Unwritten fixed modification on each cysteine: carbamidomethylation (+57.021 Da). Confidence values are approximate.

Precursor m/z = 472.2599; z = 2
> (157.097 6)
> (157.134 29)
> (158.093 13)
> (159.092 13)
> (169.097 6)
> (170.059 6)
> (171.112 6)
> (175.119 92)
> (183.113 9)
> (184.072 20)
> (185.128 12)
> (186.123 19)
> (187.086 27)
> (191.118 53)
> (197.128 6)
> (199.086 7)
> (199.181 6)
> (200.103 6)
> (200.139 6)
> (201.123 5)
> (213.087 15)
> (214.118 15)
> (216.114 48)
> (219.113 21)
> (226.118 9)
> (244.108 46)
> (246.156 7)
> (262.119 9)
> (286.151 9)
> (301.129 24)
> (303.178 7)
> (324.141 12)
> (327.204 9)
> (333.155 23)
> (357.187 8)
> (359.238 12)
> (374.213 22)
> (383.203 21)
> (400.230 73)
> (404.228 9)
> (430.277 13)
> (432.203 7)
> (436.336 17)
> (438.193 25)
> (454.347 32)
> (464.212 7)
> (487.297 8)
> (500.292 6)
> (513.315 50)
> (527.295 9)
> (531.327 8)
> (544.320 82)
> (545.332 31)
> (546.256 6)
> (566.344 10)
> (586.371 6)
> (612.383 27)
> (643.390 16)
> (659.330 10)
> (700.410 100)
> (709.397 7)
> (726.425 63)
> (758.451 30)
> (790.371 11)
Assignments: 175.119 [y(1) +R]; 303.178 [y(2) +Q]; 374.213 [y(3) +A]; 487.297 [y(4) +I]; 544.320 [y(5) +G]; 643.390 [y(6) +V]; 700.410 [y(7) +G]; 244.108 [b(2) +GW]; 301.129 [b(3) +G]; 158.093 [y(1)-17]; 286.151 [y(2)-17]; 357.187 [y(3)-17]; 527.295 [y(5)-17]; 216.114 [a(2)]; 214.118 [int(GVG)]; 327.204 [int(GVGI)]; 159.092 [W immonium]
Putative peptide: GWGVGIAQR
How sure: 99%
Formula: C42H66N14O11; Matched intensity: 39%; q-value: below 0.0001; Protein match: Porin domain-containing protein (SPO2289, Q5LR42); Organism: Ruegeria pomeroyi; Measured neutral mass: 942.505 Da
Another precursor seems to contribute: AFNVIPQR/2 at m/z 472.77, with 219.113 [b(2)]; 333.155 [b(3)]; 400.230 [y(3)]; 513.315 [y(4)]; 612.383 [y(5)]; 726.425 [y(6)]

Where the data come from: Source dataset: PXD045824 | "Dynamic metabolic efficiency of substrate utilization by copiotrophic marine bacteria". Species listed for the study: Alteromonas macleodii and Ruegeria pomeroyi DSS-3. Proteolytic enzyme: trypsin. Instrument used: Orbitrap Fusion.